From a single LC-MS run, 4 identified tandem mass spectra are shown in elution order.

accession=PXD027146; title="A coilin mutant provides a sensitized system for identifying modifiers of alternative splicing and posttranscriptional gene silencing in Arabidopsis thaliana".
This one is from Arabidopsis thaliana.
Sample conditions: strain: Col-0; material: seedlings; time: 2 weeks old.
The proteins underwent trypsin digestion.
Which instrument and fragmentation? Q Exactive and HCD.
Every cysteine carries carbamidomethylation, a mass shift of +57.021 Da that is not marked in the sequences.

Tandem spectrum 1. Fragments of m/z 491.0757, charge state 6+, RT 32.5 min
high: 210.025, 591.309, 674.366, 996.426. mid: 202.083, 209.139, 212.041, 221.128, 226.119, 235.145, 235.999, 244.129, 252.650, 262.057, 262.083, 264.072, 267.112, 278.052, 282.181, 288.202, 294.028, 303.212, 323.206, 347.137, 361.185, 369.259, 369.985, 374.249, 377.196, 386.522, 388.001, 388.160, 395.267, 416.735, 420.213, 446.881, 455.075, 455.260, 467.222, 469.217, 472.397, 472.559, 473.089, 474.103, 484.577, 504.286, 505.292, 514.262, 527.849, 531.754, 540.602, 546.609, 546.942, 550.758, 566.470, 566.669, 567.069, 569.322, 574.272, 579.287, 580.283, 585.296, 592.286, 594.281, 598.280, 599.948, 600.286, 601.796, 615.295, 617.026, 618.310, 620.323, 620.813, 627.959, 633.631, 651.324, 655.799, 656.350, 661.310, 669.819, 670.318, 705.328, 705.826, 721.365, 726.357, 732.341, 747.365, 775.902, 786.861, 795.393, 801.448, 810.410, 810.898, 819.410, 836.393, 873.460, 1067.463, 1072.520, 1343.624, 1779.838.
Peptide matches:
* IPVLGHADGICHVYVDKACDTDMAKR	90%
Identified fragments: 303.212 -> y(2), 374.249 -> y(3), 505.292 -> y(4), 620.323 -> y(5), 721.365 -> y(6), 361.185 -> y(6)++, 836.393 -> y(7), 996.426 -> y(8), 1067.463 -> y(9), 598.280 -> y(10)++, 655.799 -> y(11)++, 705.328 -> y(12)++, 786.861 -> y(13)++, 705.826 -> y(12)++ isotope

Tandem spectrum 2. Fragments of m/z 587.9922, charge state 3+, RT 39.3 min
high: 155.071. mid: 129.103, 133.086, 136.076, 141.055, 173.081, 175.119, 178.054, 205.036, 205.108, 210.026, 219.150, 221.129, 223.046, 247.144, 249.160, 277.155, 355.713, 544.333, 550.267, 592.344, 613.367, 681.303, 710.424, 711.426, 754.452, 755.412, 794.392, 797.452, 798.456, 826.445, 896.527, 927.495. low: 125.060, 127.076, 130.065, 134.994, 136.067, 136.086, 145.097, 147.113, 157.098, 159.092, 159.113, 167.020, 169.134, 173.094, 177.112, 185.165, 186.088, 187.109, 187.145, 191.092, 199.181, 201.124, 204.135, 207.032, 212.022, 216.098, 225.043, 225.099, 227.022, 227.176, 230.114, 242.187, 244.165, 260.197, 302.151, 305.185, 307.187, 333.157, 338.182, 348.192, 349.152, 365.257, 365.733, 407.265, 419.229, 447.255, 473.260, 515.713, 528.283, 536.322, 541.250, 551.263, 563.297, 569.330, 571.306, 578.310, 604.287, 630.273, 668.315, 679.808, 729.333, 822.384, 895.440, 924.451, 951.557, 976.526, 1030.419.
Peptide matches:
* ILLKGDNITLMMNTGK	90%
Protein's organism: Arabidopsis thaliana
Identified fragments: 147.113 -> y(1), 204.135 -> y(2), 305.185 -> y(3), 419.229 -> y(4), 550.267 -> y(5), 681.303 -> y(6), 794.392 -> y(7), 895.440 -> y(8), 227.176 -> b(2), 754.452 -> b(7), 129.103 -> y(1)-H2O, 187.109 -> y(2)-NH3, 951.557 -> b(9)-NH3, 199.181 -> a(2)

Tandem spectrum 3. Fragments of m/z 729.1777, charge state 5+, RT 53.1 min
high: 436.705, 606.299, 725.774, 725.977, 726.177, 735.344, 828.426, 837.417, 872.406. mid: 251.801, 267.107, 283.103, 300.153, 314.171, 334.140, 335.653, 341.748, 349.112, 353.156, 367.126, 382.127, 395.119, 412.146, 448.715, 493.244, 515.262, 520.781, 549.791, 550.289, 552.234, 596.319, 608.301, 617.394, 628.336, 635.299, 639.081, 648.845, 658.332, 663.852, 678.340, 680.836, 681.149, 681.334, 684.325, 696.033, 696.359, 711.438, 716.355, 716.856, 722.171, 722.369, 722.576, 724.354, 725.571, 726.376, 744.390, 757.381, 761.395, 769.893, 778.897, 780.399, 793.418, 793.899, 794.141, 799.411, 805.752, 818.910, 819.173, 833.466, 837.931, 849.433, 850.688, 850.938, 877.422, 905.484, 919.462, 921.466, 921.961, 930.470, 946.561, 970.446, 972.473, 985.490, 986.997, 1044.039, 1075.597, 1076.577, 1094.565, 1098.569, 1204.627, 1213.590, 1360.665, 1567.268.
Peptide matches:
* EIKVDEYITHNLTLGEINKAFDLLHEGTCLR	90%
Identified fragments: 606.299 -> y(5), 735.344 -> y(6), 872.406 -> y(7), 436.705 -> y(7)++, 985.490 -> y(8), 493.244 -> y(8)++, 1098.569 -> y(9), 549.791 -> y(9)++, 1213.590 -> y(10), 1360.665 -> y(11), 680.836 -> y(11)++, 716.355 -> y(12)++, 780.399 -> y(13)++, 837.417 -> y(14)++, 596.319 -> y(15)+++, 986.997 -> y(17)++, 658.332 -> y(17)+++, 696.033 -> y(18)+++, 877.422 -> b(7), 778.897 -> b(13)++, 761.395 -> b(20)+++, 828.426 -> y(14)-H2O++, 696.359 -> b(6)-H2O, 769.893 -> b(13)-H2O++, 919.462 -> b(16)-H2O++, 849.433 -> a(7), 725.571 -> prec-H2O^5, 725.774 -> prec-NH3^5, 267.107 -> internal HE, 300.153 -> internal LGE, 334.140 -> internal AFD, 353.156 -> internal THN, 515.262 -> internal YITH, 550.289 -> y(9)++ isotope, 681.334 -> y(11)++ isotope, 716.856 -> y(12)++ isotope, 725.977 -> prec-NH3^5 isotope, 726.177 -> prec-NH3^5 2nd isotope, 726.376 -> prec-NH3^5 3rd isotope

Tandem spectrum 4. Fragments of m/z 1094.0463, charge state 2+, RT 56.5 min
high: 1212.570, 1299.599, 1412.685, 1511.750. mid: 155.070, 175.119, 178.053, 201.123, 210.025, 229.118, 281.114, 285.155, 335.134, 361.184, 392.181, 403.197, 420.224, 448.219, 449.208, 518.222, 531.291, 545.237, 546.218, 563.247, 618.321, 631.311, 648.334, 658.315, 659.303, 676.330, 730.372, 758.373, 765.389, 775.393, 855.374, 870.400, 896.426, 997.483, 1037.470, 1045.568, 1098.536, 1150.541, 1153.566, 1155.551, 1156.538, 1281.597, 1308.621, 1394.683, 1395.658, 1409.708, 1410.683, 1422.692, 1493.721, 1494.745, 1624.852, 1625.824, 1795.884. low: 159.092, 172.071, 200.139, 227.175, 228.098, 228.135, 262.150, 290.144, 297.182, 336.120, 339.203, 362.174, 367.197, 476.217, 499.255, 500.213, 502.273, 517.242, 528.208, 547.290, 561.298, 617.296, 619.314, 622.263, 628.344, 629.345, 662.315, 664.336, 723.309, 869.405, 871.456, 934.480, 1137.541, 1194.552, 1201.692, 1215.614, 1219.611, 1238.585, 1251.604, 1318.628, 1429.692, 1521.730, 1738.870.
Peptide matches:
* DLYGNIVLSGGTTMFSGIADR	99%
Identified fragments: 175.119 -> y(1), 290.144 -> y(2), 361.184 -> y(3), 531.291 -> y(5), 618.321 -> y(6), 765.389 -> y(7), 896.426 -> y(8), 997.483 -> y(9), 1098.536 -> y(10), 1155.551 -> y(11), 1212.570 -> y(12), 1299.599 -> y(13), 1412.685 -> y(14), 1511.750 -> y(15), 1624.852 -> y(16), 1738.870 -> y(17), 1795.884 -> y(18), 229.118 -> b(2), 392.181 -> b(3), 449.208 -> b(4), 563.247 -> b(5), 676.330 -> b(6), 775.393 -> b(7), 1422.692 -> b(14), 1137.541 -> y(11)-H2O, 1194.552 -> y(12)-H2O, 1281.597 -> y(13)-H2O, 1394.683 -> y(14)-H2O, 1395.658 -> y(14)-NH3, 1493.721 -> y(15)-H2O, 1494.745 -> y(15)-NH3, 545.237 -> b(5)-H2O, 546.218 -> b(5)-NH3, 658.315 -> b(6)-H2O, 659.303 -> b(6)-NH3, 758.373 -> b(7)-NH3, 871.456 -> b(8)-NH3, 201.123 -> a(2), 648.334 -> a(6), 172.071 -> internal GN, 200.139 -> internal NI-CO, 228.135 -> internal NI, 285.155 -> internal GNI, 335.134 -> internal YGN, 448.219 -> internal LYGN